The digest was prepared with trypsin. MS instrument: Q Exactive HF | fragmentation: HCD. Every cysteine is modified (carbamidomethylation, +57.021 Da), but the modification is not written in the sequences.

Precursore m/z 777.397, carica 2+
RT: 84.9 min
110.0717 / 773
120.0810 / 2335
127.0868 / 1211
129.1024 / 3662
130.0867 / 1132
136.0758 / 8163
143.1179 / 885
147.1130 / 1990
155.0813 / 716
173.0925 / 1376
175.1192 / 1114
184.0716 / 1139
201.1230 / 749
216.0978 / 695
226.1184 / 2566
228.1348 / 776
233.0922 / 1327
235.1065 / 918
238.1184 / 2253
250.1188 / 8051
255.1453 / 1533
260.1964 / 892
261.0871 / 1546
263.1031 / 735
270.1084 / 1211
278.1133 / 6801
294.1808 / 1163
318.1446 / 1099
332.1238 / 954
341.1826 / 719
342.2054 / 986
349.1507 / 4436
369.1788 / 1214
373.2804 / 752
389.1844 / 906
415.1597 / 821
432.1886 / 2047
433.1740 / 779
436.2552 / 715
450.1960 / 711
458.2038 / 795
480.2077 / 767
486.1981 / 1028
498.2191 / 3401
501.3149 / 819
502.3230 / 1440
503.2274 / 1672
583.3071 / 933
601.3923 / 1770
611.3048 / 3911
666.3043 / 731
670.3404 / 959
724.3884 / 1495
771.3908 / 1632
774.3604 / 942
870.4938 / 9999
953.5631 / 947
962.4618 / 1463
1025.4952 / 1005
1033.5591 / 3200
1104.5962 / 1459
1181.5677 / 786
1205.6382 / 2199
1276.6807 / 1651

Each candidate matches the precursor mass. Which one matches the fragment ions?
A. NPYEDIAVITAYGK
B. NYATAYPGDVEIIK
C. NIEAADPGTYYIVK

Option: B; peptide: NYATAYPGDVEIIK. Matching the b and y ions to the spectrum gives 1 for A, 13 for B and 2 for C.

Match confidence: 0.99
Assignments:
- 127.0868: int(PG-CO)
- 129.1024: y1-H2O+
- 130.0867: y1-NH3+
- 136.0758: imm Y
- 147.1130: y1+
- 155.0813: int(PG)
- 173.0925: int(AT)
- 235.1065: int(YA)
- 250.1188: a2+
- 260.1964: y2+
- 261.0871: b2-NH3+
- 270.1084: int(PGD)
- 278.1133: b2+
- 318.1446: int(YPG)
- 332.1238: b3-NH3+
- 342.2054: int(VEI)
- 349.1507: b3+
- 369.1788: int(PGDV)
- 373.2804: y3+
- 389.1844: int(AYPG)
- 432.1886: b4-H2O+
- 433.1740: b4-NH3+
- 450.1960: b4+
- 498.2191: int(PGDVE)
- 502.3230: y4+
- 503.2274: b5-H2O+
- 601.3923: y5+
- 611.3048: int(PGDVEI)
- 870.4938: y8+
- 1033.5591: y9+
- 1104.5962: y10+
- 1205.6382: y11+
- 1276.6807: y12+